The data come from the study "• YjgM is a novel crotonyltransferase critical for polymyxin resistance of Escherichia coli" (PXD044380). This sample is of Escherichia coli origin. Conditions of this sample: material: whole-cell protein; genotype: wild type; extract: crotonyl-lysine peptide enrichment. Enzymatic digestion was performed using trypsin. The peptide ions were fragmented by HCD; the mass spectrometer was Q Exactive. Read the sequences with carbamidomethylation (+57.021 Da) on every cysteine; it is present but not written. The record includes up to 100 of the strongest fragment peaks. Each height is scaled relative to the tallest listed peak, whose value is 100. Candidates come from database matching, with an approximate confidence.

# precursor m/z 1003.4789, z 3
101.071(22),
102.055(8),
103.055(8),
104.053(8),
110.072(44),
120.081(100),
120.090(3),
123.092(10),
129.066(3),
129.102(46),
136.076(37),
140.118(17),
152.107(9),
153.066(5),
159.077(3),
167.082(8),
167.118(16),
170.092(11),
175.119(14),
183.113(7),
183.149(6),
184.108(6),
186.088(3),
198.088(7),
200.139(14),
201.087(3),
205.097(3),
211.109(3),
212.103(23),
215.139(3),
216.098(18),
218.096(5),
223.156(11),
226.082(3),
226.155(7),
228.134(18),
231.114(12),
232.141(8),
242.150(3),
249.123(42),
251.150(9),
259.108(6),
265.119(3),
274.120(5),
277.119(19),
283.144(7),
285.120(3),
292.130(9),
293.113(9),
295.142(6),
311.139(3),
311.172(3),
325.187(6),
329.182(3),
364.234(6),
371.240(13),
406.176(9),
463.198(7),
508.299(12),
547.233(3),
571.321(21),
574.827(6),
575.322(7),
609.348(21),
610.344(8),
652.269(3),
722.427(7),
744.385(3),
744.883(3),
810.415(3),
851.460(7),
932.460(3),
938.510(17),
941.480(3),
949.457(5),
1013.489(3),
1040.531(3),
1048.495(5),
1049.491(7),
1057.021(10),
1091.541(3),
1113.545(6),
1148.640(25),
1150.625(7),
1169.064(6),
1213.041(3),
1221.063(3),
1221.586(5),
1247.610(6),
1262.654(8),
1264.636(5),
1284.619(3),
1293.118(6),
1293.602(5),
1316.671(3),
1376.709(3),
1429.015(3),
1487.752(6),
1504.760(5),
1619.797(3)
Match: EFFGSSQLSQFMDQNNPLSEITHK[+68.0262]R, high
Molecular formula: C132H198N36O43S
Calculated monoisotopic mass: 3007.4134 Da
Precursor error: +0.5 ppm
Bonds covered: 18 of 24
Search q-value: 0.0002
Protein's organism: Escherichia coli
Precursor neutral mass: 3007.415 Da
Annotation: y1 (175.119) | y2 (371.240) | y3 (508.299) | y4 (609.348) | y5 (722.427) | y6 (851.460) | y7 (938.510) | y9 (1148.640) | y9++ (574.827) | y11 (1376.709) | y12 (1504.760) | y13 (1619.797) | y13++ (810.415) | y15++ (949.457) | y16++ (1013.489) | y17++ (1057.021) | y18++ (1113.545) | y21++ (1264.636) | y22++ (1293.118) | b2 (277.119) | y12-NH3 (1487.752) | y12-NH3++ (744.385) | y17-NH3++ (1048.495) | y19-NH3++ (1169.064) | y22-NH3++ (1284.619) | b2-H2O (259.108) | b3-H2O (406.176) | b4-H2O (463.198) | a1 (102.055) | a2 (249.123) | int NP-CO (184.108) | int SQ-H2O (198.088) | int FG (205.097) | int NP (212.103) | int IT (215.139) | int SQ (216.098) | int QL (242.150) | int FGS-H2O (274.120) | int FGS (292.130) | int FF (295.142) | int SQL-H2O (311.172) | int NPL (325.187) | int SQL (329.182) | Imm-Q (101.071) | Imm-M (104.053) | Imm-H (110.072) | Imm-F (120.081) | y12-NH3++ 13C (744.883)